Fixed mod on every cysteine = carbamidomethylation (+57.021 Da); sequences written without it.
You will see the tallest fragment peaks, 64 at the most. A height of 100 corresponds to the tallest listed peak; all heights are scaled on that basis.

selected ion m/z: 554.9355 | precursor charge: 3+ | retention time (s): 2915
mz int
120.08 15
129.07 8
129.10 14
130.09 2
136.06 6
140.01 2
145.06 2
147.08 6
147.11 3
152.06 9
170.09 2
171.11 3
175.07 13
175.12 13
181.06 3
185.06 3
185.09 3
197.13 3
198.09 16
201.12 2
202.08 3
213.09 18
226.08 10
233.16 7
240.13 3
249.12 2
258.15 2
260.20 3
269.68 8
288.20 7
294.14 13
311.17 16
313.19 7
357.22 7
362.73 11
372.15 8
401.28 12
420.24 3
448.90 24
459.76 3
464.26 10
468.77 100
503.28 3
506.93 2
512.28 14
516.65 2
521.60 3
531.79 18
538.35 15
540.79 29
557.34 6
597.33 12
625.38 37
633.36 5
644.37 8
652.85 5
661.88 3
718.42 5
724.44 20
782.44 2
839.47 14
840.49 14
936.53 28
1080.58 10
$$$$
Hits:
- SSS[+79.9663]QLGSPDVSHLIR: favoured
- SS[+79.9663]SQLGSPDVSHLIR: outside chance
- S[+79.9663]SSQLGSPDVSHLIR: outside chance
Positional isomers that this scan does not fully resolve.
Protein match: Protein TANC2 (TANC2, Q9HCD6) | Taxon: Homo sapiens | Observed mass: 1661.785 Da
Interpreted peaks (first sequence): 145.06 = GS internal; 147.08 = a2; 171.11 = LG internal; 175.07 = b2; 175.12 = y1; 185.09 = SP internal; 213.09 = PD internal; 240.13 = LGS-H2O internal; 258.15 = LGS internal; 269.68 = y4++; 288.20 = y2; 313.19 = y5++; 362.73 = y6++; 372.15 = b4-H3PO4; 401.28 = y3; 420.24 = y7++; 459.76 = y8-H2O++; 468.77 = y8++; 503.28 = y9-H2O++; 512.28 = y9++; 531.79 = y10-H2O++; 538.35 = y4; 540.79 = y10++; 597.33 = y11++; 625.38 = y5; 652.85 = y12-NH3++; 724.44 = y6; 839.47 = y7; 936.53 = y8; 1080.58 = y10

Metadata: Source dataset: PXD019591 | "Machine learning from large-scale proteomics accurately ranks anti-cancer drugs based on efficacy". The sample originates from Homo sapiens. Sample details: material: cancer cell line. Proteolytic enzyme: trypsin. Peptides were fragmented with HCD and the spectra were recorded on Q Exactive Plus.